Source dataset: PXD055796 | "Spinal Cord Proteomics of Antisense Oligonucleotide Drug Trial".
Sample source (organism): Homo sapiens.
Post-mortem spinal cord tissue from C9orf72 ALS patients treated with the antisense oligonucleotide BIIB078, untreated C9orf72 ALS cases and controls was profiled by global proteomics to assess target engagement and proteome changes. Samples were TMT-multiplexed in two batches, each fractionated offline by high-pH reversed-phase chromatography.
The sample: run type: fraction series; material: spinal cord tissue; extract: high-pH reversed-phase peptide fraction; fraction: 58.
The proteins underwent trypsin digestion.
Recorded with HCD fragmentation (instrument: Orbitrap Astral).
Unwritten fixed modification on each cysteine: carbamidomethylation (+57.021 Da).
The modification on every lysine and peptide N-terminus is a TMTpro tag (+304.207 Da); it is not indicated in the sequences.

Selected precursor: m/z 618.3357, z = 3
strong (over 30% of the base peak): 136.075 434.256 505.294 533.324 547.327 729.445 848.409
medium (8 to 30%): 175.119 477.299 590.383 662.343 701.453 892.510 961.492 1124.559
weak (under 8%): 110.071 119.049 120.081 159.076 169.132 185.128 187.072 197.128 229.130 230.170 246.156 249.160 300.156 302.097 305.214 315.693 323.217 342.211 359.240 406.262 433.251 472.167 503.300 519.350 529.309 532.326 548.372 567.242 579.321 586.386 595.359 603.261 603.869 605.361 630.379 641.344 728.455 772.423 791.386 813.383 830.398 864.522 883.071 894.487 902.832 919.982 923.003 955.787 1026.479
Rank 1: EVPVYIGEDSTIAR (very strong)
Precursor error: -2.7 ppm
Share of listed intensity explained: 61%
Bonds covered: 11 of 13
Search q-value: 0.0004
From protein: Synemin (SYNM, O15061)
Position in protein: 456-469
Organism: Homo sapiens
Order taken from the database: D9-T11
Explained peaks: [(136.075, "Imm-Y"), (159.076, "internal GE-CO"), (169.132, "internal VP-CO"), (175.119, "y1"), (185.128, "internal IA"), (187.072, "internal GE"), (197.128, "internal VP"), (229.130, "y2-NH3"), (246.156, "y2"), (300.156, "internal IGE"), (302.097, "internal GED"), (305.214, "tag ion"), (342.211, "y3-NH3"), (359.240, "y3"), (406.262, "a1"), (434.256, "b1"), (529.309, "y5-H2O"), (533.324, "b2"), (630.379, "b3"), (662.343, "y6"), (701.453, "a4"), (729.445, "b4"), (791.386, "y7"), (830.398, "y8-H2O"), (848.409, "y8"), (892.510, "b5"), (961.492, "y9"), (1124.559, "y10")]